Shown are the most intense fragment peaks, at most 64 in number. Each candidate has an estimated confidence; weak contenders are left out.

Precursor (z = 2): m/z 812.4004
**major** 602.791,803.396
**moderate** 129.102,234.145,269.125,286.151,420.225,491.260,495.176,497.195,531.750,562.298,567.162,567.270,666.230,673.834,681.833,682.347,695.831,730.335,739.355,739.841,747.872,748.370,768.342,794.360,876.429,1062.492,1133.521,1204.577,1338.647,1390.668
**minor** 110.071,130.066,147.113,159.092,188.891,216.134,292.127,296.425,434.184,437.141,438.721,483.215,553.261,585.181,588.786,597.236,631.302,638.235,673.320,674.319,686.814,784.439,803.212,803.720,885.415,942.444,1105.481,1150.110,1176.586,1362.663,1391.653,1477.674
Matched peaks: imm. H at 110.071 | y1-H2O at 129.102 | y1 at 147.113 | imm. W at 159.092 | y2-H2O at 216.134 | y2 at 234.145 | b2-NH3 at 269.125 | b2 at 286.151 | y3 at 420.225 | b8^2 at 438.721 | y4 at 491.260 | b10^2 at 531.750 | y5 at 562.298 | b11^2 at 567.270 | b12^2 at 602.791 | y6-H2O at 673.320 | y6-NH3 at 674.319 | b6 at 682.347 | b13-H2O^2 at 686.814 | b13^2 at 695.831 | b14-H2O^2 at 730.335 | b14^2 at 739.355 | y14^2 at 747.872 | y7 at 748.370 | precursor-H2O^2 at 803.396 | b8 at 876.429 | y8 at 885.415 | y9 at 942.444 | b10 at 1062.492 | b11 at 1133.521 | b12 at 1204.577 | y13 at 1338.647 | a13 at 1362.663 | b13 at 1390.668 | b14 at 1477.674
Peptide: ERPAVEGHGEAAWSK
Posterior probability: 0.99
Other contenders: none in contention
Precursor error: +3.8 ppm | Matched intensity: 72% | Backbone bonds with an ion: 10 of 14 | Protein: Peptidoglycan-associated lipoprotein (pal, Q726K3) | Location: 143-157 | Taxon: Nitratidesulfovibrio vulgaris

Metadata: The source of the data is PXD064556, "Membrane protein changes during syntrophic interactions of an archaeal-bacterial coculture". Species in the dataset: Nitratidesulfovibrio vulgaris str. Hildenborough and Methanococcus maripaludis S2. The sample: material: whole cells; medium: CCMA medium, anaerobic, 37 °C; time: stationary phase. The proteins underwent trypsin digestion. MS2 spectra: HCD, acquired on Orbitrap Exploris 480.